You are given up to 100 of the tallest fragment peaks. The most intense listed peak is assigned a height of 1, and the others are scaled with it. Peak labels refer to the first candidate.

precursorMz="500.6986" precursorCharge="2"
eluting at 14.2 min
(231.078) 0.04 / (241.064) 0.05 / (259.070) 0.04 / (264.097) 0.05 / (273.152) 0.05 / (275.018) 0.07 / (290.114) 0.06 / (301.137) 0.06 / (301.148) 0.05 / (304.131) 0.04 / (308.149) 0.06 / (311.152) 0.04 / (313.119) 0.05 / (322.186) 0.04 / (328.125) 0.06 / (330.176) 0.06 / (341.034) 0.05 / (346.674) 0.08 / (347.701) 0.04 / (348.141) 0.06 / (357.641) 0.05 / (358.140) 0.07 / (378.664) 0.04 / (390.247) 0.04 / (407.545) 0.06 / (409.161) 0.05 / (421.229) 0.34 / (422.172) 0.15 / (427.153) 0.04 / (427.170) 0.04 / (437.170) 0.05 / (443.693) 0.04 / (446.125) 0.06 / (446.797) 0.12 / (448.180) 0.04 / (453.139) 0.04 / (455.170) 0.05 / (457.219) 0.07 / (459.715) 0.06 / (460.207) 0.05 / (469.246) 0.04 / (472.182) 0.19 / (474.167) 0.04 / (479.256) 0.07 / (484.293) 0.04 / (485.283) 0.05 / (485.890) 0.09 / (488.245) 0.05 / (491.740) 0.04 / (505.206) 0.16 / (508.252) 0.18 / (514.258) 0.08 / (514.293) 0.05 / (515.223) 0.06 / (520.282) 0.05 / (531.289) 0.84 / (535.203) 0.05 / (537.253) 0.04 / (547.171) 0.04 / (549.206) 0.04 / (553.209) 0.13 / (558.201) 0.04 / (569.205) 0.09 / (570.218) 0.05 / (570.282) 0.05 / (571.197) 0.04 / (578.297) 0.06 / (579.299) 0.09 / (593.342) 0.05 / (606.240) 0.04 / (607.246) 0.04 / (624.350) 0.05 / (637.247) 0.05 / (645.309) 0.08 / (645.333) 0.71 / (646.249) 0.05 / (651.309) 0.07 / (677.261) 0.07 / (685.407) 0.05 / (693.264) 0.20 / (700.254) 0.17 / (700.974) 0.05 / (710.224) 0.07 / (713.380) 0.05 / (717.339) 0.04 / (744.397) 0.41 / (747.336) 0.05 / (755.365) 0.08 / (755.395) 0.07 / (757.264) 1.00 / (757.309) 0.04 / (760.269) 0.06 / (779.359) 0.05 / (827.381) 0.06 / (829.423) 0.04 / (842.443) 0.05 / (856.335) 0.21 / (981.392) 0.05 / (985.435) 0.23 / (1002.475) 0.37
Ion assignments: 290.114 = y2-NH3, 301.148 = b4, 422.172 = y3, 448.180 = b5, 515.223 = b6-CH4SO, 535.203 = y4-H2O, 553.209 = y4, 693.264 = y6-CH4SO, 700.254 = y5, 757.264 = y6, 856.335 = y7
Match: SGVGM(ox)MDC(cam)K, probability 80%; or SGVGMM(ox)DC(cam)K, probability 20%
The peaks do not settle the modification site.
Neutral mass: 999.383 Da

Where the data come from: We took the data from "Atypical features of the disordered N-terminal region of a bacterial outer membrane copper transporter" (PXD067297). The sample originates from Caulobacter vibrioides NA1000. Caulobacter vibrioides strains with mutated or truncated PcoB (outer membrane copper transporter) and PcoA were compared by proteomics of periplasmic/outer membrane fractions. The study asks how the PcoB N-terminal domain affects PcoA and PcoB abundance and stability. Protein cleavage by trypsin. Measurements were performed with timsTOF Pro as the instrument.